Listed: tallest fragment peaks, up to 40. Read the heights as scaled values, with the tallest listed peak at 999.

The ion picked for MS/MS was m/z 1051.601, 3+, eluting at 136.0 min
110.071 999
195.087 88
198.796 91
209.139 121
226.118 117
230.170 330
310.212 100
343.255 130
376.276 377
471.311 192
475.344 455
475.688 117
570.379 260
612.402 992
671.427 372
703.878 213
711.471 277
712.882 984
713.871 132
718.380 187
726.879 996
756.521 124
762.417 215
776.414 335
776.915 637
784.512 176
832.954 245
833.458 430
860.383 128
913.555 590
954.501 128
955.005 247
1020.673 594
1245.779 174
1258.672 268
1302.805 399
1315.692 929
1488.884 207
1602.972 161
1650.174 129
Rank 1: (tmt)-LQVTLETEDGHVLWGPQPVLVHVK(tmt)
Est. probability: 0.99
Alternative assignments: n/a
Mods: a TMT 6/10/11-plex tag on the N-terminus and a TMT 6/10/11-plex tag on K24 | Monoisotopic mass: 3151.7800 Da | Bonds covered: 18 of 23 | Protein match: Cadherin domain-containing protein (CDH16, A0ABI7W4K3) | Protein positions: 94-117 | Protein's organism: Felis catus | Precursor neutral mass: 3151.781 Da
Peak identities: 110.071 immonium H, 195.087 internal GH, 226.118 internal PQ, 230.170 tag ion, 310.212 internal PVL, 343.255 b1, 376.276 y1, 471.311 b2, 475.344 y2, 570.379 b3, 612.402 y3, 671.427 b4, 711.471 y4, 726.879 b11(2+), 756.521 a5, 776.414 b12(2+), 784.512 b5, 832.954 b13(2+), 833.458 b13(2+)+i, 913.555 b6, 954.501 b15(2+), 955.005 b15(2+)+i, 1020.673 y7, 1245.779 y9, 1258.672 b9, 1302.805 y10, 1315.692 b10, 1488.884 y11

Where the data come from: This sample is of Felis catus origin. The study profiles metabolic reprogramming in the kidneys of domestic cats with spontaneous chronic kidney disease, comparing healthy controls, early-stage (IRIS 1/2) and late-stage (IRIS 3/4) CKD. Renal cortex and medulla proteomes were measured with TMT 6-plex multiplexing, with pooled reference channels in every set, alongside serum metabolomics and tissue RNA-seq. Sample conditions: material: kidney medulla. Digestion protease: trypsin. These spectra were measured on Orbitrap Fusion Lumos.